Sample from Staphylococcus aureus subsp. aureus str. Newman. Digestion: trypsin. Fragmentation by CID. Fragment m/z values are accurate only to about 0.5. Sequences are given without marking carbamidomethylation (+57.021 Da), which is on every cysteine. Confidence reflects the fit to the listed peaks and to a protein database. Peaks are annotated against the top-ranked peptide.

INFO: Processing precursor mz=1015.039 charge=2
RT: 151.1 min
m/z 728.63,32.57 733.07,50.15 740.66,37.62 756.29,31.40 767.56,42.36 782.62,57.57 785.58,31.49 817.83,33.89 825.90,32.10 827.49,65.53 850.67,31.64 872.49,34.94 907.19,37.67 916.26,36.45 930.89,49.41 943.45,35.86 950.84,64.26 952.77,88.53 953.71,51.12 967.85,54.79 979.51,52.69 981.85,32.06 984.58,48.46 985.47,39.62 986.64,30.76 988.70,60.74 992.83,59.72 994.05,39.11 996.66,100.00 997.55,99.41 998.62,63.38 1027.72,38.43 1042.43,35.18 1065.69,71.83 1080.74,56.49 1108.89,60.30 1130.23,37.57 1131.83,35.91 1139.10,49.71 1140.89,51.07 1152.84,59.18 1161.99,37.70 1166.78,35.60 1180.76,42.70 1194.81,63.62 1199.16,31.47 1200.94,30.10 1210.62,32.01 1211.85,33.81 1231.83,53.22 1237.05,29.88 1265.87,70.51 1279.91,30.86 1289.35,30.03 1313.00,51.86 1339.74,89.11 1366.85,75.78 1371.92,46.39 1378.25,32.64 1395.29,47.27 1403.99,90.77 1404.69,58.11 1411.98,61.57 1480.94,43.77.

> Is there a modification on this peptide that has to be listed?
No modifications to list.

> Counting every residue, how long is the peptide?
The peptide is 17 residues long.

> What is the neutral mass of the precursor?
Using (m/z − 1.00728) × 2, the mass is 2028.063 Da.

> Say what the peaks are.
* 1411.98 = y12
* 1027.72 = y8
* 1211.85 = y10
* 785.58 = y6

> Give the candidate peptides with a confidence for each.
{"QLNYVVTAIEIFEQYAK": "very high, 98%"}

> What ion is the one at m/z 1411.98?
m/z 1411.98: y12, the last 12 residues (VTAIEIFEQYAK), charge 1+.